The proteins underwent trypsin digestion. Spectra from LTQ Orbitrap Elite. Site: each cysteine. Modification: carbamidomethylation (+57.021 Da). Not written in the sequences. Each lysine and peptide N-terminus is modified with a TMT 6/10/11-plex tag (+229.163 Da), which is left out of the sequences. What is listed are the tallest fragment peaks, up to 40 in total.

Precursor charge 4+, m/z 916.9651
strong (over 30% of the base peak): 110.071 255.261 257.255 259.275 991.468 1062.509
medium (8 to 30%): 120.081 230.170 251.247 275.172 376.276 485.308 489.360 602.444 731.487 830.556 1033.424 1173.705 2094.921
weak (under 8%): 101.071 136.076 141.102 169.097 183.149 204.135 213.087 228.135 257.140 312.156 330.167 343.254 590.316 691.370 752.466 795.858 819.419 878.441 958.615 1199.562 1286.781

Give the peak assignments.
376.276 = y1 +K | 489.360 = y2 +L | 602.444 = y3 +I | 731.487 = y4 +E | 830.556 = y5 +V | 958.615 = y6 +Q | 1173.705 = y8 +SQ | 1286.781 = y9 +L | 343.254 = b1 +I | 590.316 = b3 +SC | 691.370 = b4 +T | 819.419 = b5 +Q | 991.468 = b7 +GD | 1062.509 = b8 +A | 1199.562 = b9 +H | 795.858 = b12++ +FED | 2094.921 = b16 | 228.135 = int QV | 101.071 = immonium Q | 110.071 = immonium H | 120.081 = immonium F | 230.170 = whole tag

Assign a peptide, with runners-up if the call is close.
ISCTQGDAHFEDFLEDHFLSQQVEILK
Probability correct: 0.99

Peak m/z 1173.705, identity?
The ion observed at m/z 1173.705 is y8. It represents the last 8 residues (SQQVEILK), charge 1+.

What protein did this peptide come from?
Ferritin (MGAL_10B059733, A0A8B6CCH6), residues 118 to 144.

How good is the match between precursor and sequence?
Calculated m/z 916.9644 implies an error of +0.8 ppm.